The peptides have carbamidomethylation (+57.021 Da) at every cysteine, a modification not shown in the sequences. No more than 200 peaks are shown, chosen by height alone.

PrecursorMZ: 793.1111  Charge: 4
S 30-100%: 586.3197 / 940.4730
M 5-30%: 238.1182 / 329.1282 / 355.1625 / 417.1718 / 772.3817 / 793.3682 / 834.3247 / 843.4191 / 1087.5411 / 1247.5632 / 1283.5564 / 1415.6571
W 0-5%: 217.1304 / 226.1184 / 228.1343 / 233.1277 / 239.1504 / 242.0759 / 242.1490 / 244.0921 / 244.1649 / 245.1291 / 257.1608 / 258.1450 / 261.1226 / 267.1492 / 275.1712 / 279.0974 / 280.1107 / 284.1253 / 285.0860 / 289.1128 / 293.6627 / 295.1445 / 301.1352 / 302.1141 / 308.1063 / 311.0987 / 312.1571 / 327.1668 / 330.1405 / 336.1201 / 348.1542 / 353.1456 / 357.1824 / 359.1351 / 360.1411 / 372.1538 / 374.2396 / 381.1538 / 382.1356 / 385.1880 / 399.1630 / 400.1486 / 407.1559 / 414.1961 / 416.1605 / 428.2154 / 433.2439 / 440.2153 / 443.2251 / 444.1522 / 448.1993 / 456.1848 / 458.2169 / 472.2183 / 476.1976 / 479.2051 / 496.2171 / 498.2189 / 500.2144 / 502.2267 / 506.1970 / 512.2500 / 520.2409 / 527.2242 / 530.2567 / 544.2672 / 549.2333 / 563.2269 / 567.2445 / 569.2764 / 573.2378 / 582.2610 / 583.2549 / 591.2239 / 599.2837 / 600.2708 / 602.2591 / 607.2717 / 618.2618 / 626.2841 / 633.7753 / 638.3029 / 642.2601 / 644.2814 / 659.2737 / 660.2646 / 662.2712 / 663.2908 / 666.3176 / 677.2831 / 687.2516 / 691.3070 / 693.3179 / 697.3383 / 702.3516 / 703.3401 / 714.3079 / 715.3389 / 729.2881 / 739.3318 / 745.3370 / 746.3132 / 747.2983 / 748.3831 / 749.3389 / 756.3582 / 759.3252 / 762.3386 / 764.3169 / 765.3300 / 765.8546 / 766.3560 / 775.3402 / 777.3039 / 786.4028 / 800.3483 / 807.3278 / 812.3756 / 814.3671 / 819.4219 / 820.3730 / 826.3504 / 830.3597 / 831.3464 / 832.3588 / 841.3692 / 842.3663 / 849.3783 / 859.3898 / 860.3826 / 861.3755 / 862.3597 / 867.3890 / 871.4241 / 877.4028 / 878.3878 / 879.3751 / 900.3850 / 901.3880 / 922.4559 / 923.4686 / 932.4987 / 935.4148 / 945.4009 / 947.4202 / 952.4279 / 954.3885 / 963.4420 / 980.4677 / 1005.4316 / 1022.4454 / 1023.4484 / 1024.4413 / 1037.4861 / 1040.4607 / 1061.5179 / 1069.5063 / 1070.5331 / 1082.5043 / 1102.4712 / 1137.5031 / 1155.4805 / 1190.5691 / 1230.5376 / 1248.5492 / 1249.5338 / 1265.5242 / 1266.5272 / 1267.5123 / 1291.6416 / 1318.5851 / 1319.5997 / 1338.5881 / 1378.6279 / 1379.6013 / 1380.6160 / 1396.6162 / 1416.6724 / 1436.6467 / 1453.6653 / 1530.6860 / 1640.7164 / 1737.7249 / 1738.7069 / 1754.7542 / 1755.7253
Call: GASNSPYSLYDQLGWDPACFPAGEPDVQK
ID confidence: very high, 99%
Modified residues: only the fixed ones; Formula: C141H201N35O47S; Error: +0.6 ppm; Share of listed intensity explained: 70%
Fragment annotation:
  275.1712 y2
  374.2396 y3
  586.3197 y5
  293.6627 y5++
  772.3817 y7
  843.4191 y8
  940.4730 y9
  1087.5411 y10
  544.2672 y10++
  1247.5632 y11
  1415.6571 y13
  1530.6860 y14
  765.8546 y14++
  739.3318 y26++++
  330.1405 b4
  417.1718 b5
  677.2831 b7
  764.3169 b8
  877.4028 b9
  1040.4607 b10
  1155.4805 b11
  1283.5564 b12
  1396.6162 b13
  1453.6653 b14
  1754.7542 b16
  257.1608 y2-H2O
  258.1450 y2-NH3
  922.4559 y9-H2O
  1230.5376 y11-NH3
  878.3878 y16-H2O++
  935.4148 y17-NH3++
  1319.5997 y23-H2O++
  399.1630 b5-H2O
  400.1486 b5-NH3
  496.2171 b6-H2O
  659.2737 b7-H2O
  660.2646 b7-NH3
  746.3132 b8-H2O
  747.2983 b8-NH3
  859.3898 b9-H2O
  860.3826 b9-NH3
  1022.4454 b10-H2O
  1265.5242 b12-H2O
  1378.6279 b13-H2O
  1379.6013 b13-NH3
  1436.6467 b14-NH3
  1737.7249 b16-NH3
  226.1184 internal PAG
  228.1343 internal VQ
  233.1277 internal PY-CO
  242.1490 internal QL
  244.0921 internal DQ
  245.1291 internal FP
  261.1226 internal PY
  279.0974 internal YD
  280.1107 internal CF-CO
  284.1253 internal DPA
  289.1128 internal SNS
  302.1141 internal WD
  308.1063 internal CF
  312.1571 internal PDV
  329.1282 internal PAC
  348.1542 internal SPY
  355.1625 internal PAGE
  359.1351 internal GWD
  407.1559 internal YDQ
  414.1961 internal DQLG
  440.2153 internal PDVQ
  444.1522 internal DPAC
  456.1848 internal GWDP
  472.2183 internal LGWD
  476.1976 internal PACF
  520.2409 internal LYDQ
  644.2814 internal PACFPA
  360.1411 internal GWD 13C
  1023.4484 b10-H2O 13C
  1266.5272 b12-H2O 13C
  1380.6160 b13-NH3 13C
  1416.6724 y13 13C

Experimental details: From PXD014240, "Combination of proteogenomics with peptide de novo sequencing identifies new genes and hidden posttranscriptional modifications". Material from Sordaria macrospora was analysed. The peptides result from digestion with trypsin.